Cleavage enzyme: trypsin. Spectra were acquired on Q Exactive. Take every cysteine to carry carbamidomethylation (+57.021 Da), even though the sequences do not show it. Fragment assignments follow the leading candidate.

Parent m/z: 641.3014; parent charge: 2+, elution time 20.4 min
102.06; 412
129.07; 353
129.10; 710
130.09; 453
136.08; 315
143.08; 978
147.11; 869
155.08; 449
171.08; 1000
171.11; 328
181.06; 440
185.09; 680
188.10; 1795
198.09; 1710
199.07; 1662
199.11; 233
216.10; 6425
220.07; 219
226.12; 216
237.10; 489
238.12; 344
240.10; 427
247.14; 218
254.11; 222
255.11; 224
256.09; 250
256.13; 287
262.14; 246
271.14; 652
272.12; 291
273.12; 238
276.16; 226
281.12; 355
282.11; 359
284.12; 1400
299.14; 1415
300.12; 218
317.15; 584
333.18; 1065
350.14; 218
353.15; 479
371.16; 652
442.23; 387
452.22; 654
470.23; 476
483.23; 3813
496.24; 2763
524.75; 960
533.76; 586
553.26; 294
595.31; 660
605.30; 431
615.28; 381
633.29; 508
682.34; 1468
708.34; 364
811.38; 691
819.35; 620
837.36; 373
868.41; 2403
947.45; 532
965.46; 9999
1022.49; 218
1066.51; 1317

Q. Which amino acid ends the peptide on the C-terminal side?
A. K = lysine.

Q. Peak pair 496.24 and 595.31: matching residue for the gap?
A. The gap is 99.07, which matches valine (V), residue mass 99.07.

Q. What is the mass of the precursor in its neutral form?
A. Taking the proton mass 1.00728 off the m/z and then multiplying by 2 gives 1280.588 Da.

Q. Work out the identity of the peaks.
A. 147.11 y1; 276.16 y2; 333.18 y3; 496.24 y4; 595.31 y5; 682.34 y6; 811.38 y7; 868.41 y8; 965.46 y9; 483.23 y9^2; 1066.51 y10; 533.76 y10^2; 216.10 b2; 317.15 b3; 129.10 y1-H2O; 130.09 y1-NH3; 947.45 y9-H2O; 524.75 y10-H2O^2; 198.09 b2-H2O; 199.07 b2-NH3; 299.14 b3-H2O; 300.12 b3-NH3; 188.10 a2; 155.08 int. PG; 171.11 int. TP-CO; 199.11 int. TP; 238.12 int. TPG-H2O; 256.13 int. TPG; 284.12 int. PGE; 350.14 int. YGE; 371.16 int. PGES; 470.23 int. PGESV; 633.29 int. PGESVY; 102.06 immonium E; 136.08 immonium Y

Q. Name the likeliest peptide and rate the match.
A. NTTPGESVYGEK
Confidence in the match: near certain, 99%